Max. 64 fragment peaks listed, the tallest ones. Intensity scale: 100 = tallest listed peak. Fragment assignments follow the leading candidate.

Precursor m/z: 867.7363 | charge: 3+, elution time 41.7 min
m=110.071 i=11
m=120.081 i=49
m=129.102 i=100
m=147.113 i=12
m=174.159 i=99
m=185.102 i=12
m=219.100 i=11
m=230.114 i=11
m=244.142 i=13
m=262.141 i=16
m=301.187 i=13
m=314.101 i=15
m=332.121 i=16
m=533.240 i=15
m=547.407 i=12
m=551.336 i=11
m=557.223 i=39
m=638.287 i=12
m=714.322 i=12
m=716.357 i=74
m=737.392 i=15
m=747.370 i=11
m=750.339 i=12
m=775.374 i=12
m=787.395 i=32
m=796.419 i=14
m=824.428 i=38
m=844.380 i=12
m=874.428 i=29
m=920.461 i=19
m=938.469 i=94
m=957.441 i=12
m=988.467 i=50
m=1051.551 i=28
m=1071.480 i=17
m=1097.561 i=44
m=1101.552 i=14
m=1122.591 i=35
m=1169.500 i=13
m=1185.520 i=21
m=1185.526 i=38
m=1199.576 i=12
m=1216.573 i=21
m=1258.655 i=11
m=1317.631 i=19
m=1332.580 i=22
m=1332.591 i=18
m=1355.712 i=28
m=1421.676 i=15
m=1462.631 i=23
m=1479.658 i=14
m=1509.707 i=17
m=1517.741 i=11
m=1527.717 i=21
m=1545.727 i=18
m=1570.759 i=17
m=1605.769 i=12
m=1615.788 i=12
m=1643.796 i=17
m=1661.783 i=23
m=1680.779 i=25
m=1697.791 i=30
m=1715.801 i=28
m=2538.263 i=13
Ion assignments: 147.11: y1; 301.19: y3; 551.34: y5; 737.39: y7; 824.43: y8; 938.47: y9; 1051.55: y10; 1122.59: y11; 957.44: b8; 1071.48: b9; 1185.52: b10; 1332.58: b11; 129.10: y1-H2O; 920.46: y9-H2O; 314.10: b3-H2O; 110.07: H immonium; 120.08: F immonium
Likeliest peptide: DSEFVEHLNNFM[Oxidation]AINSADHIGPK - near certain
Molecular formula: C113H169N31O38S
Explained intensity: 33%
Bond coverage: 12 of 22
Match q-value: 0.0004
Neutral mass: 2600.187 Da
Order not fixed by the main ion series: D1-L8, A17-D18, H19-I20, G21-P22

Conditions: The digesting enzyme was trypsin.